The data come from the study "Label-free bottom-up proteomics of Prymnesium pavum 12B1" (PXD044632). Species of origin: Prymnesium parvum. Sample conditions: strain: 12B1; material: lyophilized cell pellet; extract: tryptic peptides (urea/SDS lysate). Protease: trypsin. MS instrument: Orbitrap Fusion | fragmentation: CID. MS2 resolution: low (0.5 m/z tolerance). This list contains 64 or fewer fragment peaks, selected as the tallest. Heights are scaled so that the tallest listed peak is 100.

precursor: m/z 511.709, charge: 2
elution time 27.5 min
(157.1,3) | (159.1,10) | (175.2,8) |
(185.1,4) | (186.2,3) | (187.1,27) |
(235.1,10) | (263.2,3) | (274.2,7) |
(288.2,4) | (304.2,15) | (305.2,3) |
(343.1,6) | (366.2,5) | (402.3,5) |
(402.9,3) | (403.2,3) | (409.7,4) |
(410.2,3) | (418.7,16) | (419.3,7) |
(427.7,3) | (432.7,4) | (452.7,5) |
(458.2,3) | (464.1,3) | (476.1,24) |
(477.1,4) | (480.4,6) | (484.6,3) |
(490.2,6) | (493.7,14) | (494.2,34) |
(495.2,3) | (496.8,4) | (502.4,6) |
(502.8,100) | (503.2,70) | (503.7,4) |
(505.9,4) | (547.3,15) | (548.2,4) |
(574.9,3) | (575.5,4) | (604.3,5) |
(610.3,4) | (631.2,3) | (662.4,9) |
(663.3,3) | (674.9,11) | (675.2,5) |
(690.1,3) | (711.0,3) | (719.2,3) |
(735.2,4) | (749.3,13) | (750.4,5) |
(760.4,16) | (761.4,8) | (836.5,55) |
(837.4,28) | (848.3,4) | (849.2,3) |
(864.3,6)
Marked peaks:
175.2,y1
304.2,y2
490.2,y3
547.3,y4
662.4,y5
749.3,y6
836.5,y7
418.7,y7^2
187.1,b2
274.2,b3
476.1,b5
719.2,b7
848.3,b8
343.1,b4-18
458.2,b5-18
502.8,precursor-18^2
477.1,b5 13C
548.2,y4 13C
663.3,y5 13C
750.4,y6 13C
837.4,y7 13C
849.2,b8 13C
Interpretation: GESSDGWER
Probability correct: 0.99
PTMs: none; Chemical formula: C41H59N13O18; Monoisotopic mass: 1021.4101 Da; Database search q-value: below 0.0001; Protein's organism: Prymnesium parvum; Measured neutral mass: 1021.403 Da